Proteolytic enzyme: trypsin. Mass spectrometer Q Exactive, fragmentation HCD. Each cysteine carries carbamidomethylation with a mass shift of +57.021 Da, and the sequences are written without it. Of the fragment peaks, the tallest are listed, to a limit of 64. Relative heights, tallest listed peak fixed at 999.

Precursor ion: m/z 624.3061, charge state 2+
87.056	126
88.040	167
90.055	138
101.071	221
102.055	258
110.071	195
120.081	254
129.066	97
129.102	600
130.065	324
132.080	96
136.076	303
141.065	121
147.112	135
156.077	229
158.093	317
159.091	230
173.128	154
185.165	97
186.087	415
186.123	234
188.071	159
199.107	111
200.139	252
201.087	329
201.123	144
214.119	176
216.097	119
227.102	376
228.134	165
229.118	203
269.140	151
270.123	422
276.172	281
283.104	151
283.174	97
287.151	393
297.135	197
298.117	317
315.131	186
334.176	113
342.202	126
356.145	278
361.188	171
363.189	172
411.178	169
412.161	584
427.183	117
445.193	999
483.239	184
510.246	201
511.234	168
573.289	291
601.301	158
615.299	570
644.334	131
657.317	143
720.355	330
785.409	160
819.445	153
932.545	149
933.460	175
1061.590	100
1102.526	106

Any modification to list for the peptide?
None.

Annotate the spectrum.
m/z 87.056: imm N
m/z 90.055: y1
m/z 101.071: a1
m/z 102.055: imm E
m/z 120.081: imm F
m/z 159.091: imm W
m/z 186.123: int NV-CO
m/z 199.107: int PE-CO
m/z 201.087: y2-H2O
m/z 214.119: int NV
m/z 227.102: int PE
m/z 276.172: int FK
m/z 287.151: y5++
m/z 297.135: b2-H2O
m/z 298.117: b2-NH3
m/z 356.145: int PEE
m/z 361.188: int NVF
m/z 411.178: b3-H2O
m/z 412.161: b3-NH3
m/z 427.183: y4-H2O
m/z 445.193: y4
m/z 510.246: b4-H2O
m/z 511.234: b4-NH3
m/z 573.289: y5
m/z 615.299: p-H2O++
m/z 657.317: b5-H2O
m/z 720.355: y6
m/z 785.409: b6-H2O
m/z 933.460: y8
m/z 1102.526: y9-NH3

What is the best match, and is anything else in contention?
QWNVFKPEEA (confidence 0.99)

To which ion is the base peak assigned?
m/z 445.193 corresponds to y4, i.e. the last 4 residues (PEEA), charge 1+.

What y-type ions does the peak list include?
y1, y4, y5, y6 and y8.

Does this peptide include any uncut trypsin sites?
No missed cleavages.